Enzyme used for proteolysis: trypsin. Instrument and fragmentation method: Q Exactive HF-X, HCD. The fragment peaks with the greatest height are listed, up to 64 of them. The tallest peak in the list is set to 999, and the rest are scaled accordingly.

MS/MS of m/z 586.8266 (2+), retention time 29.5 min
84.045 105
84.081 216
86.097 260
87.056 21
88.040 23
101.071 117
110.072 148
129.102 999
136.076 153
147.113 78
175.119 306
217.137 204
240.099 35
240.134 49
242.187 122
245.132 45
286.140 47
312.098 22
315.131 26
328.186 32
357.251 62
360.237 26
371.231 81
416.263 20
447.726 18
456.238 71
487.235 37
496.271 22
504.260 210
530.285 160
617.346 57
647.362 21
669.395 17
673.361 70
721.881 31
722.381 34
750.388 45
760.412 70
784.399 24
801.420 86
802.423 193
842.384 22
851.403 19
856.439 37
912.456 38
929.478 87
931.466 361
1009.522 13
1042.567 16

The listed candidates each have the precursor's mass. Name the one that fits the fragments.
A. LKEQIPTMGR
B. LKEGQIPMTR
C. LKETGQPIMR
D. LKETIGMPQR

Result: B, LKEGQIPMTR. The b and y ion matches total 6 for A, 9 for B, 6 for C and 6 for D.

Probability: 99%
Matched peaks: y1 (175.119), y4 (504.260), y5 (617.346), y7 (802.423), y8 (931.466), y9^2 (530.285), b2 (242.187), b3 (371.231), b6 (669.395), y4-NH3 (487.235), int. EGQ (315.131), imm(E-H2O) (84.045), imm(K-NH3) (84.081), imm(L/I) (86.097), imm(Q) (101.071)
Further peaks fit a co-eluting peptide: MLQQQEQLR (2+), giving b2 (245.132), y3 (416.263), y5 (673.361), y6 (801.420), y7 (929.478), y8 (1042.567)